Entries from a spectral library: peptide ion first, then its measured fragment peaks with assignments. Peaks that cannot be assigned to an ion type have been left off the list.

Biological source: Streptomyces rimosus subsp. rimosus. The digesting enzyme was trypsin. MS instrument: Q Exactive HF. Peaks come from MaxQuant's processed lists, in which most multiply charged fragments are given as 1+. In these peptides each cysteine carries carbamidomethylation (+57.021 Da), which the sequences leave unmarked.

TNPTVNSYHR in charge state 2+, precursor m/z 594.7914
moz 110.072 rel_int 10 assignment immonium H
moz 175.119 rel_int 15 assignment y1
moz 188.104 rel_int 4 assignment a2
moz 216.098 rel_int 22 assignment b2
moz 562.273 rel_int 10 assignment y4
moz 676.317 rel_int 34 assignment y5
moz 775.385 rel_int 28 assignment y6
moz 858.423 rel_int 4 assignment y7-H2O
moz 876.432 rel_int 28 assignment y7
moz 956.464 rel_int 8 assignment y8-NH3
moz 973.486 rel_int 100 assignment y8
Confidence in the match: 0.99

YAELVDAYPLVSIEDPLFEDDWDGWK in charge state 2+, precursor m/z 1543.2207
moz 235.108 rel_int 9 assignment b2
moz 310.213 rel_int 5 assignment int. PLV
moz 314.171 rel_int 8 assignment int. AEL
moz 350.135 rel_int 7 assignment int. DAY
moz 364.151 rel_int 21 assignment b3
moz 390.213 rel_int 8 assignment y3
moz 477.236 rel_int 12 assignment b4
moz 505.241 rel_int 5 assignment y4
moz 576.305 rel_int 5 assignment b5
moz 602.282 rel_int 4 assignment int. PLFED
moz 673.318 rel_int 6 assignment b6-H2O
moz 744.357 rel_int 4 assignment b7-H2O
moz 762.368 rel_int 12 assignment b7
moz 806.347 rel_int 11 assignment y6
moz 921.372 rel_int 11 assignment y7
moz 925.432 rel_int 7 assignment b8
moz 1050.415 rel_int 11 assignment y8
moz 1197.485 rel_int 13 assignment y9
moz 1389.613 rel_int 7 assignment y11-H2O
moz 1407.622 rel_int 100 assignment y11
moz 1522.650 rel_int 15 assignment y12
moz 1651.693 rel_int 15 assignment y13
moz 1764.778 rel_int 8 assignment y14
moz 1851.810 rel_int 39 assignment y15
moz 1950.887 rel_int 5 assignment y16
moz 2063.968 rel_int 4 assignment y17
moz 2161.007 rel_int 73 assignment y18
moz 2324.066 rel_int 11 assignment y19
moz 2510.132 rel_int 6 assignment y21
Confidence in the match: 0.99